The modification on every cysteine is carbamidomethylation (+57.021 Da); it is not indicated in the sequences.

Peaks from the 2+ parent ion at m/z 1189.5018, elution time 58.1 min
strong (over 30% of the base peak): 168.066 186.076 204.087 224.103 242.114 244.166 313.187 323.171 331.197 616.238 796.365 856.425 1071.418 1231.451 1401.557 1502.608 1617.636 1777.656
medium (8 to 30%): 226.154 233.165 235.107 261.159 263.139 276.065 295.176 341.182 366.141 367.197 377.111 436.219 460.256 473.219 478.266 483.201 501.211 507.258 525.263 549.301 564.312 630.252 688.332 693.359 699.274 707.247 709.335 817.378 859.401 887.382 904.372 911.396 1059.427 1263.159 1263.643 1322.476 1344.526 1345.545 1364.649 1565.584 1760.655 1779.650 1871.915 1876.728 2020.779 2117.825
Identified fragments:
ion	m/z
y2	244.17
y3	331.20
y4	478.27
y5	549.30
y6	709.34
y7	796.37
y8	911.40
y9	1071.42
y10	1231.45
y10^2+	616.24
y11	1344.53
y12	1401.56
y13	1502.61
y14	1617.64
y15	1777.66
y16	1876.73
y18	2020.78
y19	2117.83
y19^2+	1059.43
b2	261.16
y2-H2O	226.15
y3-H2O	313.19
y4-H2O	460.26
y15-NH3	1760.66
a2	233.17
int. PGS-H2O	224.10
int. FS	235.11
int. PGS	242.11
int. CD	276.07
int. PGSV	341.18
int. CDT	377.11
int. PGSVC	501.21
Potential peptides:
  FLPGSVCDTGLCCDSCAFSPK (99%)
PTMs: only the fixed ones | Formula: C99H152N26O34S4 | Mass error: +1.8 ppm | Explained intensity: 61% | Bond coverage: 17 of 20 | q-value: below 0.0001 | Observed mass: 2376.989 Da | Residues whose order the peaks leave open: F1-L2, G4-S5, P20-K21

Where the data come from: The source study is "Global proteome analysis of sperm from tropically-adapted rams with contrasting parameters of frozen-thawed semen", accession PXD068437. Sample origin: Ovis aries. Recorded for this sample: strain: hair sheep. The protease here was trypsin. Source instrument: Q Exactive Plus.